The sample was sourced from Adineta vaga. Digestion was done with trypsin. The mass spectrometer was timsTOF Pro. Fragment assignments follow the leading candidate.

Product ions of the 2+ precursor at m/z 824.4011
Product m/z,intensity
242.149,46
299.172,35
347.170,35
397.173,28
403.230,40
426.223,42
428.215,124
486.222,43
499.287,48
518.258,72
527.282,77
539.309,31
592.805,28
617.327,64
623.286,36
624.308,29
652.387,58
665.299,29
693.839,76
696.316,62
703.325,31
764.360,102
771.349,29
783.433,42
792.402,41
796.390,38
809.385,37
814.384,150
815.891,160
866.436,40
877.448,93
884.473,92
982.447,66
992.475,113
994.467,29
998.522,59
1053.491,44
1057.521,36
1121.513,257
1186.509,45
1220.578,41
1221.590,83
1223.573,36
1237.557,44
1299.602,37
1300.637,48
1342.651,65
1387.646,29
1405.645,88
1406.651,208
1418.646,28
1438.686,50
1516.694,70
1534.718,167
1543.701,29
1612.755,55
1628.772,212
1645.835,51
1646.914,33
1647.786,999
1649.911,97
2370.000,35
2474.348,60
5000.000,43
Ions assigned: y3 +VER (403.230); y4 +D (518.258); y5 +V (617.327); y6 +M[+15.9949] (764.360); y7 +L (877.448); y8 +D (992.475); y9 +E (1121.513); y10 +V (1220.578); y12 +GE (1406.651); y13 +Q (1534.718); b2 +LQ (242.149); b3 +G (299.172); b4 +E (428.215); b5 +V (527.282); b7 +ED (771.349); y9-CH4SO (1057.521); y12-CH4SO (1342.651); y13-H2O (1516.694); a5 (499.287); parent-CH4SO^2 (792.402); parent-NH3^2 (815.891); parent (1647.786)
Candidate sequences:
* LQGEVEDLM[+15.9949]VDVER (near certain)
Mods: oxidation on M9; Formula: C68H114N18O27S; Theoretical neutral mass: 1646.7822 Da; Mass error: +3.3 ppm; Backbone bonds with an ion: 11 of 13; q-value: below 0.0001; Observed mass: 1646.788 Da; Order not shown by the fragments: V12-R14